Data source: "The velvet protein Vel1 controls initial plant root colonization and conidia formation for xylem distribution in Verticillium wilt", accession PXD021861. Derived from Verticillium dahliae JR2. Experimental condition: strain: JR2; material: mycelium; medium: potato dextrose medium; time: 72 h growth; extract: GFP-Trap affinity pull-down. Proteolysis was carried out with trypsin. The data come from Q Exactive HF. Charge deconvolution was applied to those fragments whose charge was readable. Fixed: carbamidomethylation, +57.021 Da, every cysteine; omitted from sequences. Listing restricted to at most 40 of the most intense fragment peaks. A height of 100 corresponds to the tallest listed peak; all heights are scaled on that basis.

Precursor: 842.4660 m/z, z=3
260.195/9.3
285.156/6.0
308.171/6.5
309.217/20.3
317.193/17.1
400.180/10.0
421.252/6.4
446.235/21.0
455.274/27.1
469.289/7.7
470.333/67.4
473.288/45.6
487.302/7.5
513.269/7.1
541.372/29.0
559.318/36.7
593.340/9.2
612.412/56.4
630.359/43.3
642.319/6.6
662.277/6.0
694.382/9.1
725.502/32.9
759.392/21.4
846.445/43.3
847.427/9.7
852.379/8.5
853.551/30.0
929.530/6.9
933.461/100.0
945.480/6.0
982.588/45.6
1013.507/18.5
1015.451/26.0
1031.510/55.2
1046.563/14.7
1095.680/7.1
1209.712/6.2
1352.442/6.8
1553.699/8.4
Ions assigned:
260.195	y2 +IK
470.333	y4 +PL
541.372	y5 +A
612.412	y6 +A
725.502	y7 +L
853.551	y8 +Q
982.588	y9 +E
1095.680	y10 +L
1209.712	y11 +N
308.171	b3 +IGH
421.252	b4 +I
593.340	b6 +TA
694.382	b7 +T
1031.510	b10 +SYS
1013.507	b10-18
400.180	internal PSTN
513.269	internal PSTNL
Peptide: IGHITATSYSPSTNLEQLAAPLIK [90%]
PTMs: none | Molecular formula: C113H185N29O36 | Cleavages seen: 14 of 23 | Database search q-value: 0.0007 | Measured neutral mass: 2524.376 Da | Residues whose order the peaks leave open: I1-H3, T5-A6, S8-S10, P11-T13, P21-L22, I23-K24